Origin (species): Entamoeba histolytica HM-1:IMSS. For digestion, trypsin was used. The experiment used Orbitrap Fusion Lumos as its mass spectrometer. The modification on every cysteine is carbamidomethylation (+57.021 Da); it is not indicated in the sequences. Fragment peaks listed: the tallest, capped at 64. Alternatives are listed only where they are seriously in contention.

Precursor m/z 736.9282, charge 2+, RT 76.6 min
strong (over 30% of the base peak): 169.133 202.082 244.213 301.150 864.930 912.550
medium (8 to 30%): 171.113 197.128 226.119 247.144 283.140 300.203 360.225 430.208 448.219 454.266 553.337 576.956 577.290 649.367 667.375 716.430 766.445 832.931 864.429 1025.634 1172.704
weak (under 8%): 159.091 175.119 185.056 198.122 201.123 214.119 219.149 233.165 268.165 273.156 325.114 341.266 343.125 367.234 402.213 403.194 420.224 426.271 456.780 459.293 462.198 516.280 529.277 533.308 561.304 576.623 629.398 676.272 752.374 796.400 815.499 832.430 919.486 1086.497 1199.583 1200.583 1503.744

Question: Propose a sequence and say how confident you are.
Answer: SNVFLPVSGLVNVK
Certainty: very strong

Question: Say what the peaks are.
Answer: {"169.133": "int PV-CO", "171.113": "int GL", "185.056": "b2-NH3", "197.128": "int PV", "202.082": "b2", "214.119": "int NV", "219.149": "int VF-CO", "247.144": "int VF", "273.156": "a3", "283.140": "b3-H2O", "301.150": "b3", "360.225": "y3", "420.224": "a4", "426.271": "int LVNV", "430.208": "b4-H2O", "448.219": "b4", "454.266": "int PVSGL", "456.780": "y9^2", "459.293": "y4", "533.308": "a5", "553.337": "int PVSGLV", "561.304": "b5", "629.398": "y6", "716.430": "y7", "815.499": "y8", "912.550": "y9", "1025.634": "y10", "1172.704": "y11"}